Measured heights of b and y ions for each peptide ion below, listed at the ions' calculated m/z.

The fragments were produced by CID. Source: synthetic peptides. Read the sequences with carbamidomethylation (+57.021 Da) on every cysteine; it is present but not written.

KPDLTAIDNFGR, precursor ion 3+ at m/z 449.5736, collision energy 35
-----
- 171.0946 (6) b3++
- 175.1190 (9) y1+
- 190.1080 (5) y3++
- 226.1550 (11) b2+
- 232.1404 (289) y2+
- 247.1295 (59) y4++
- 278.1605 (22) b5++
- 304.6430 (485) y5++
- 313.6790 (61) b6++
- 341.1819 (7) b3+
- 361.1850 (421) y6++
- 370.2211 (583) b7++
- 379.2088 (259) y3+
- 396.7036 (45) y7++
- 427.7346 (417) b8++
- 454.2660 (27) b4+
- 484.7560 (104) b9++
- 493.2518 (413) y4+
- 555.3137 (98) b5+
- 558.2902 (203) b10++
- 561.2829 (7) y10++
- 608.2787 (860) y5+
- 626.3508 (999) b6+
- 721.3628 (55) y6+
- 739.4349 (200) b7+
- 792.3999 (12) y7+
- 854.4618 (37) b8+
- 968.5048 (13) b9+
-----

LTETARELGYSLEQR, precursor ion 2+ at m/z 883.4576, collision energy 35
-----
- 303.1775 (522) y2+
- 344.1816 (15) b3+
- 401.2087 (15) b7++
- 432.2201 (60) y3+
- 445.2293 (25) b4+
- 483.2562 (10) y8++
- 486.2614 (29) b9++
- 516.2664 (28) b5+
- 545.3042 (107) y4+
- 547.7775 (15) y9++
- 611.3091 (24) b11++
- 625.8280 (58) y10++
- 632.3362 (269) y5+
- 661.3466 (357) y11++
- 672.3675 (197) b6+
- 711.8704 (999) y12++
- 732.3724 (25) b13++
- 776.3917 (132) y13++
- 795.3995 (186) y6+
- 796.4017 (109) b14++
- 801.4101 (221) b7+
- 826.9156 (82) y14++
- 852.4210 (774) y7+
- 914.4942 (152) b8+
- 965.5051 (451) y8+
- 971.5156 (102) b9+
- 1094.5476 (356) y9+
- 1134.5790 (259) b10+
- 1221.6110 (127) b11+
- 1250.6488 (22) y10+
- 1321.6859 (9) y11+
- 1334.6951 (144) b12+
- 1463.7377 (939) b13+
- 1551.7761 (3) y13+
- 1591.7963 (183) b14+
-----

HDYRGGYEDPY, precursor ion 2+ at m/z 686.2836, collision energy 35
-----
- 253.0931 (67) b2+
- 279.1339 (600) y2+
- 315.1432 (4) b5++
- 343.6539 (1) b6++
- 394.1609 (59) y3+
- 416.1565 (4) b3+
- 425.1855 (24) b7++
- 478.7090 (11) y8++
- 489.7068 (47) b8++
- 523.2035 (17) y4+
- 547.2203 (687) b9++
- 560.2407 (8) y9++
- 572.2576 (58) b4+
- 595.7467 (321) b10++
- 629.2791 (27) b5+
- 686.2668 (2) y5+
- 686.3005 (2) b6+
- 743.2883 (2) y6+
- 800.3098 (13) y7+
- 849.3638 (29) b7+
- 956.4108 (43) y8+
- 978.4064 (125) b8+
- 1093.4333 (999) b9+
- 1119.4741 (100) y9+
- 1190.4861 (12) b10+
- 1234.5011 (62) y10+
-----

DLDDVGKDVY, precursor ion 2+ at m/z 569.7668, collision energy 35
-----
- 182.0812 (224) y1+
- 229.1183 (44) b2+
- 281.1496 (18) y2+
- 340.6843 (1) y6++
- 344.1452 (28) b3+
- 372.1821 (4) b7++
- 396.1765 (12) y3+
- 398.1978 (2) y7++
- 429.6956 (19) b8++
- 455.7113 (2) y8++
- 459.1722 (53) b4+
- 479.2298 (87) b9++
- 512.2533 (11) y9++
- 524.2715 (23) y4+
- 558.2406 (195) b5+
- 581.2930 (258) y5+
- 615.2620 (19) b6+
- 680.3614 (61) y6+
- 743.3570 (32) b7+
- 795.3883 (54) y7+
- 858.3840 (117) b8+
- 910.4153 (131) y8+
- 957.4524 (999) b9+
-----

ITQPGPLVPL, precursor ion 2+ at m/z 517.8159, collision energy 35
-----
- 215.1390 (6) b2+
- 229.1547 (719) y2+
- 328.2231 (111) y3+
- 343.1976 (81) b3+
- 440.2504 (63) b4+
- 441.3072 (8) y4+
- 497.2718 (135) b5+
- 538.3599 (130) y5+
- 594.3246 (4) b6+
- 595.3813 (20) y6+
- 692.4341 (403) y7+
- 707.4086 (120) b7+
- 806.4771 (999) b8+
- 820.4927 (4) y8+
- 903.5298 (38) b9+
- 921.5404 (4) y9+
-----

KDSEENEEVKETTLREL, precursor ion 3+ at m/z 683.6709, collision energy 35
-----
- 209.1264 (4) y3++
- 244.1292 (15) b2+
- 261.1445 (3) y2+
- 295.1268 (2) b5++
- 316.1923 (2) y5++
- 331.1612 (3) b3+
- 352.1483 (1) b6++
- 416.6696 (4) b7++
- 417.2456 (41) y3+
- 431.2375 (1) y7++
- 460.2038 (12) b4+
- 481.1909 (7) b8++
- 495.2849 (73) y8++
- 530.3297 (59) y4+
- 544.8192 (140) y9++
- 589.2464 (21) b5+
- 594.7726 (10) b10++
- 609.3405 (21) y10++
- 631.3774 (96) y5+
- 659.2939 (52) b11++
- 673.8618 (6) y11++
- 703.2893 (9) b6+
- 709.8177 (25) b12++
- 730.8832 (53) y12++
- 732.4250 (255) y6+
- 760.3416 (14) b13++
- 795.4045 (53) y13++
- 832.3319 (46) b7+
- 859.9258 (48) y14++
- 861.4677 (370) y7+
- 894.9341 (64) b15++
- 903.4418 (399) y15++
- 959.4554 (9) b16++
- 960.9553 (999) y16++
- 961.3745 (999) b8+
- 989.5626 (98) y8+
- 1060.4429 (150) b9+
- 1088.6310 (28) y9+
- 1188.5378 (17) b10+
- 1217.6736 (9) y10+
- 1317.5804 (1) b11+
- 1346.7162 (4) y11+
- 1460.7592 (1) y12+
- 1589.8018 (1) y13+
-----

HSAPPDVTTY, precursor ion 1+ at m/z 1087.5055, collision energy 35
-----
- 384.1765 (1) y3+
- 393.1881 (3) b4+
- 483.2449 (1) y4+
- 490.2408 (1) b5+
- 605.2678 (70) b6+
- 695.3246 (21) y6+
- 704.3362 (91) b7+
- 792.3774 (999) y7+
- 805.3839 (59) b8+
- 863.4146 (219) y8+
- 906.4316 (81) b9+
- 950.4465 (48) y9+
-----

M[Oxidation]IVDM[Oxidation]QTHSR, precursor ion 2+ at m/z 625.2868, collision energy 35
-----
- 261.1267 (178) b2+
- 262.1510 (255) y2+
- 360.1952 (284) b3+
- 388.1794 (30) y6++
- 399.2099 (374) y3+
- 475.2221 (310) b4+
- 495.2271 (577) y8++
- 500.2576 (535) y4+
- 538.2310 (455) b9++
- 750.3161 (185) b6+
- 775.3516 (999) y6+
- 851.3638 (184) b7+
- 890.3785 (543) y7+
- 988.4227 (266) b8+
- 989.4469 (353) y8+
- 1075.4547 (268) b9+
- 1102.5310 (245) y9+
-----

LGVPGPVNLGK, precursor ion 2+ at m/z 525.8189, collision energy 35
-----
- 171.1128 (11) b2+
- 204.1343 (3) y2+
- 270.1812 (123) b3+
- 314.1949 (2) y6++
- 317.2183 (3) y3+
- 342.7056 (3) y7++
- 367.2340 (13) b4+
- 391.2320 (999) y8++
- 424.2554 (11) b5+
- 431.2613 (3) y4+
- 440.7662 (103) y9++
- 469.2769 (12) y10++
- 521.3082 (1) b6+
- 530.3297 (1) y5+
- 620.3766 (5) b7+
- 627.3824 (13) y6+
- 684.4039 (27) y7+
- 734.4196 (4) b8+
- 781.4567 (665) y8+
- 847.5036 (4) b9+
- 880.5251 (2) y9+
- 904.5251 (6) b10+
- 937.5466 (3) y10+
-----

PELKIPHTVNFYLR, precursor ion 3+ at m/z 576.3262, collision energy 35
-----
- 175.1190 (29) y1+
- 226.1368 (14) y3++
- 227.1026 (394) b2+
- 288.2030 (19) y2+
- 291.1865 (3) b5++
- 299.6710 (7) y4++
- 340.1867 (141) b3+
- 356.6925 (30) y5++
- 406.2267 (7) y6++
- 408.2423 (216) b7++
- 451.2664 (82) y3+
- 456.7505 (22) y7++
- 458.7662 (166) b8++
- 468.2816 (119) b4+
- 508.3004 (180) b9++
- 525.2800 (140) y8++
- 565.3218 (308) b10++
- 573.8063 (2) y9++
- 581.3657 (39) b5+
- 598.3348 (80) y4+
- 630.3484 (126) y10++
- 638.8561 (66) b11++
- 678.4185 (94) b6+
- 694.3959 (224) y11++
- 712.3777 (493) y5+
- 720.3877 (44) b12++
- 750.9379 (999) y12++
- 776.9297 (70) b13++
- 811.4461 (263) y6+
- 815.4592 (244) y13++
- 815.4774 (244) b7+
- 912.4938 (274) y7+
- 916.5251 (11) b8+
- 1015.5935 (1) b9+
- 1049.5527 (17) y8+
- 1129.6365 (54) b10+
- 1146.6055 (167) y9+
- 1259.6896 (9) y10+
- 1439.7682 (1) b12+
-----

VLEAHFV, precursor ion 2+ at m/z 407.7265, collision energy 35
-----
- 118.0863 (1) y1+
- 213.1598 (309) b2+
- 265.1547 (11) y2+
- 275.6528 (1) b5++
- 301.6503 (3) y5++
- 342.2024 (34) b3+
- 349.1870 (21) b6++
- 358.1923 (39) y6++
- 402.2136 (12) y3+
- 413.2395 (1) b4+
- 473.2507 (87) y4+
- 550.2984 (12) b5+
- 602.2933 (999) y5+
- 697.3668 (13) b6+
- 715.3774 (90) y6+
-----

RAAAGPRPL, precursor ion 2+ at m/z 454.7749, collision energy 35
-----
- 185.6135 (1) b4++
- 214.1242 (2) b5++
- 228.1455 (12) b2+
- 229.1547 (269) y2+
- 241.6579 (4) y4++
- 262.6506 (6) b6++
- 270.1686 (2) y5++
- 299.1826 (18) b3+
- 305.6872 (3) y6++
- 340.7012 (999) b7++
- 370.2197 (59) b4+
- 376.7243 (1) y8++
- 385.2558 (4) y3+
- 427.2412 (159) b5+
- 482.3085 (29) y4+
- 524.2939 (34) b6+
- 539.3300 (53) y5+
- 610.3671 (48) y6+
- 680.3951 (27) b7+
- 681.4042 (111) y7+
- 752.4413 (195) y8+
- 777.4478 (1) b8+
-----